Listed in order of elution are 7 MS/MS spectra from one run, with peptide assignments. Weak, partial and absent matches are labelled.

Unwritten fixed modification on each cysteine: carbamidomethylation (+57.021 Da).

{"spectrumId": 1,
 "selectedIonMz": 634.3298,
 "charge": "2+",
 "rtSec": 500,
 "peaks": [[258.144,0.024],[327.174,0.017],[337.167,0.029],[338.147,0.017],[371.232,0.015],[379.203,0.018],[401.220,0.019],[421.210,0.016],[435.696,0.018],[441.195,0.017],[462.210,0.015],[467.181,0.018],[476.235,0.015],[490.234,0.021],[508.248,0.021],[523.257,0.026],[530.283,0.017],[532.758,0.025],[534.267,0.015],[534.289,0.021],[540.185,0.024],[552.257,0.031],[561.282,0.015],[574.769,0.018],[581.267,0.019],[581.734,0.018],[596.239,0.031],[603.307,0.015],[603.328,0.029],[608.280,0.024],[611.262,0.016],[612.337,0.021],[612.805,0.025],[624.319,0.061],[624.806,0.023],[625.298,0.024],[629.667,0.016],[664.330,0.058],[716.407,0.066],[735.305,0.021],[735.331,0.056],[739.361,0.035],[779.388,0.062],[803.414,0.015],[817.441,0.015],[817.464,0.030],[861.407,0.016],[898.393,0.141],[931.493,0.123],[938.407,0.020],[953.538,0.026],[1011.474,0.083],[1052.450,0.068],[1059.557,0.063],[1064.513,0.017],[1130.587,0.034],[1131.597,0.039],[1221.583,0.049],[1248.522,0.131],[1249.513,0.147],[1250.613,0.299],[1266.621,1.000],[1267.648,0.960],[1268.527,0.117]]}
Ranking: {"HAQNTLGSGNLR": "90%"}
Theoretical neutral mass: 1266.6429 Da | Backbone bonds with an ion: 6 of 11
Fragment annotation:
- 337.167: b3
- 530.283: y10 2+
- 552.257: b5
- 603.328: y6
- 716.407: y7
- 817.441: y8
- 931.493: y9
- 1059.557: y10
- 1130.587: y11
- 1131.597: y11 M+1
- 1267.648: precursor

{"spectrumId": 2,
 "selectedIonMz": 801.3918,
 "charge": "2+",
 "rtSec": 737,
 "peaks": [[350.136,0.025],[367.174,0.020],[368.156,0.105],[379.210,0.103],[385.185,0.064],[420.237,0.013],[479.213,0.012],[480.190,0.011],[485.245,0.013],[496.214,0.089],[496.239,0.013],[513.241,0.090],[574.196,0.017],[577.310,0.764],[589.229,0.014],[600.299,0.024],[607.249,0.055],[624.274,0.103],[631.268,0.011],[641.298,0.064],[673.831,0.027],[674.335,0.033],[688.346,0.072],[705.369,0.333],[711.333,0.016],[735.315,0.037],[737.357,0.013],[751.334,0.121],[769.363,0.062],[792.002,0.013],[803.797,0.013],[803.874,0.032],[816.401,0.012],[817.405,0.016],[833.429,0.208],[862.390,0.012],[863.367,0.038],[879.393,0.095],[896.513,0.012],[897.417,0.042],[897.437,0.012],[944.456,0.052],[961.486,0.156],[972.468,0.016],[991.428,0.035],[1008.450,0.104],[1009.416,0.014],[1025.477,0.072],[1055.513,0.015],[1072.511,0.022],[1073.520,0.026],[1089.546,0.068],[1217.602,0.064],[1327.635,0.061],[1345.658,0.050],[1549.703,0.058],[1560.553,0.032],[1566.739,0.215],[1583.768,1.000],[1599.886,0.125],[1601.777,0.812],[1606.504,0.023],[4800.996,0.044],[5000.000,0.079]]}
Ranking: {"QQQQQQQQPTGFR": "99%"}
Theoretical neutral mass: 1600.7706 Da | Backbone bonds with an ion: 9 of 12
Fragment annotation:
- 367.174: b3-H2O
- 368.156: b3-NH3
- 379.210: y3
- 385.185: b3
- 485.245: a4
- 496.214: b4-NH3
- 513.241: b4
- 577.310: y5
- 600.299: y10-H2O 2+
- 624.274: b5-NH3
- 641.298: b5
- 688.346: y6-NH3
- 705.369: y6
- 737.357: y12 2+
- 769.363: b6
- 816.401: y7-NH3
- 833.429: y7
- 879.393: b7-H2O
- 897.417: b7
- 944.456: y8-NH3
- 961.486: y8
- 1008.450: b8-NH3
- 1025.477: b8
- 1072.511: y9-NH3
- 1073.520: y9-NH3 M+1
- 1089.546: y9
- 1217.602: y10
- 1327.635: y11-H2O
- 1345.658: y11
- 1601.777: precursor

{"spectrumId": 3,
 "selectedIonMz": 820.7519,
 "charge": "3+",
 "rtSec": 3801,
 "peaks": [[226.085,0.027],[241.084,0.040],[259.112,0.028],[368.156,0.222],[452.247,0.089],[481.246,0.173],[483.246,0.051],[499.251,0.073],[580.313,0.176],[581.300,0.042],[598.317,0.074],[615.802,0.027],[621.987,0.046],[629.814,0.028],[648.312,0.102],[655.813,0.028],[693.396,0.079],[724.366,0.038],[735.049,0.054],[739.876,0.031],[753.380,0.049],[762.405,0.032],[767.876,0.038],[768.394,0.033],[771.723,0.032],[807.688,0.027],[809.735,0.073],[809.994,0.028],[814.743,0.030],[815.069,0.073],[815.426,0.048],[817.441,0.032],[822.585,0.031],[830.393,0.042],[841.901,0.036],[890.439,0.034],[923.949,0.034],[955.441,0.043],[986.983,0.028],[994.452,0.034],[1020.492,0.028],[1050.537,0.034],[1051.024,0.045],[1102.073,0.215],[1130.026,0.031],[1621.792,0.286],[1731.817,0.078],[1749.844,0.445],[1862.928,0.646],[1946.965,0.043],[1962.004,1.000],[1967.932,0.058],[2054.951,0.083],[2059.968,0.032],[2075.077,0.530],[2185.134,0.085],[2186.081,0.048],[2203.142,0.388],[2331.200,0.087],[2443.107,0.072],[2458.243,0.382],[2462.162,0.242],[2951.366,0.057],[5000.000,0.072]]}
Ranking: {"EQQIVIQSSGGLSKDEIENMVR": "99%"}
Theoretical neutral mass: 2459.2326 Da | Backbone bonds with an ion: 11 of 21
Fragment annotation:
- 241.084: b2-NH3
- 368.156: b3-H2O
- 481.246: b4-H2O
- 499.251: b4
- 580.313: b5-H2O
- 598.317: b5
- 648.312: y5
- 693.396: b6-H2O
- 724.366: y13 2+
- 735.049: y20 3+
- 767.876: y14 2+
- 814.743: precursor-H2O 3+
- 815.069: precursor-NH3 3+
- 890.439: y7
- 1102.073: y20 2+
- 1621.792: y15
- 1731.817: y16-H2O
- 1749.844: y16
- 1862.928: y17
- 1962.004: y18
- 2075.077: y19
- 2185.134: y20-H2O
- 2203.142: y20
- 2331.200: y21

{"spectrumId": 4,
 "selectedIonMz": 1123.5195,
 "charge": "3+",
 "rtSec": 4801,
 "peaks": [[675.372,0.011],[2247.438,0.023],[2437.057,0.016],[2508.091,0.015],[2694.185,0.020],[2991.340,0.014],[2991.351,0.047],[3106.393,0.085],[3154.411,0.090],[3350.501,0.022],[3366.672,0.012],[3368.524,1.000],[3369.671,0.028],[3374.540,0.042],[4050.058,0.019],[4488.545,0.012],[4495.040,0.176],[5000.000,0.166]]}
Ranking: {"ITYPSLWANTCCSHPLYNDIEMNGVEGVK": "60%"}
Fragment annotation:
- 675.372: b6
- 2437.057: y21
- 2508.091: y22
- 2694.185: y23
- 2991.340: y26
- 3154.411: y27
- 3368.524: precursor

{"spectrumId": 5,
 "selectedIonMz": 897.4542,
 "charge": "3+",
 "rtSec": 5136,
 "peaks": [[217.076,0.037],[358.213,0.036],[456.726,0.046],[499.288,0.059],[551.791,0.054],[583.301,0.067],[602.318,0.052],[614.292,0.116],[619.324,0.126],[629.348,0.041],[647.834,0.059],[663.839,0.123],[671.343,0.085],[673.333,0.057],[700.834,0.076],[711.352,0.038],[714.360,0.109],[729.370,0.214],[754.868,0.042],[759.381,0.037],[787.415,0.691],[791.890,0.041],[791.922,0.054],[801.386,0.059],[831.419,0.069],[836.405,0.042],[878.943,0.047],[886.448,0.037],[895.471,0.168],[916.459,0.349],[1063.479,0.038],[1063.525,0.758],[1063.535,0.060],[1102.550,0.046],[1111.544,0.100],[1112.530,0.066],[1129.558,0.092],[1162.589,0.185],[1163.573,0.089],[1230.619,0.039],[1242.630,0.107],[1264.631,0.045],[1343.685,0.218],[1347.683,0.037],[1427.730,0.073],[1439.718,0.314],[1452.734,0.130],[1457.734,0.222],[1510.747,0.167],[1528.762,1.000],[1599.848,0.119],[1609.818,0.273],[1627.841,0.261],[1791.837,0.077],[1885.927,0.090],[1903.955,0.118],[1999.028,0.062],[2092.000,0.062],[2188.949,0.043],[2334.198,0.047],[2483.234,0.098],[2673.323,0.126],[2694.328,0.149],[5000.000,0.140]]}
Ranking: {"AYHELLSVSEITNAVFEPANQMVK": "90%"}
Theoretical neutral mass: 2689.3422 Da | Backbone bonds with an ion: 10 of 23
Fragment annotation:
- 614.292: b5
- 619.324: y5
- 673.333: y6-NH3
- 729.370: b13 2+
- 787.415: y7
- 878.943: b16-H2O 2+
- 895.471: b8-H2O
- 916.459: y8
- 1063.525: y9
- 1111.544: b10-H2O
- 1129.558: b10
- 1162.589: y10
- 1242.630: b11
- 1343.685: b12
- 1347.683: y12
- 1439.718: b13-H2O
- 1457.734: b13
- 1510.747: b14-H2O
- 1528.762: b14
- 1599.848: a15
- 1609.818: b15-H2O
- 1627.841: b15
- 1885.927: b17-H2O
- 1903.955: b17

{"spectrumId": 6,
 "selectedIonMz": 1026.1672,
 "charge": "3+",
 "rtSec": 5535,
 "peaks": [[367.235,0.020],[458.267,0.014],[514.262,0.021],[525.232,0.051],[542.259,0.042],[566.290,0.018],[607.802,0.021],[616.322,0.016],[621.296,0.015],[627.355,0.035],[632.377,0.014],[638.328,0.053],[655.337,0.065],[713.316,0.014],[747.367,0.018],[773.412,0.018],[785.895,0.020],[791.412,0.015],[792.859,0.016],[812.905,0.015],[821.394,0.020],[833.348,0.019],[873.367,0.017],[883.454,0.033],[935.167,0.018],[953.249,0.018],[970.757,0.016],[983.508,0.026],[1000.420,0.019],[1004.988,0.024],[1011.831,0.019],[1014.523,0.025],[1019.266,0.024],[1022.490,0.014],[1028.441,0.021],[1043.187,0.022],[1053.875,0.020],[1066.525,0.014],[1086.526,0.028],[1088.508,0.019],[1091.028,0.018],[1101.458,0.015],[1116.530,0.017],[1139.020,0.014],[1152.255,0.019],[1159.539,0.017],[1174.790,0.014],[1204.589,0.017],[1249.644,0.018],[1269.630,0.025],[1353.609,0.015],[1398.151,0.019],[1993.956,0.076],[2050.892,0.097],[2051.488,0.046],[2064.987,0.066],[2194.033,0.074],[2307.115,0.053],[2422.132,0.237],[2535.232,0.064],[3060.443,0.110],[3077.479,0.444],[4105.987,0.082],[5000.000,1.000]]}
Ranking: {"AENNLIDLEAPITVCGDIHGQFYDLMK": "90%"}
Theoretical neutral mass: 3075.4682 Da | Backbone bonds with an ion: 7 of 26
Fragment annotation:
- 514.262: a5
- 525.232: b5-NH3
- 542.259: b5
- 655.337: b6
- 883.454: b8
- 1088.508: y19-H2O 2+
- 1204.589: b22 2+
- 1993.956: y17
- 2064.987: y18
- 2194.033: y19
- 2307.115: y20
- 2422.132: y21
- 2535.232: y22

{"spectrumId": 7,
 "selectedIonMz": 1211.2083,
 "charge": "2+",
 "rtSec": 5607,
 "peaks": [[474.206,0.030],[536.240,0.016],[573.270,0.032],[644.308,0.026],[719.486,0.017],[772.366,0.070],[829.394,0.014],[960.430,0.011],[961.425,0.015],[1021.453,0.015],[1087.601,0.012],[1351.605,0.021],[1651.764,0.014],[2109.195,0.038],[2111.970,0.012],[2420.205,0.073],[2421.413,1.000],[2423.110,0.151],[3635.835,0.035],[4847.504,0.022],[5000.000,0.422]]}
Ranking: {"KLAPPLVTLLSAEPEIQYVALR": "60%"}
Fragment annotation:
- 719.486: b7
- 2109.195: y19
- 2421.413: precursor

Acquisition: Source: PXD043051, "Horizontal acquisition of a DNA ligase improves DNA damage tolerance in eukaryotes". organism=Adineta vaga. Digested with trypsin. Spectrometer: timsTOF Pro.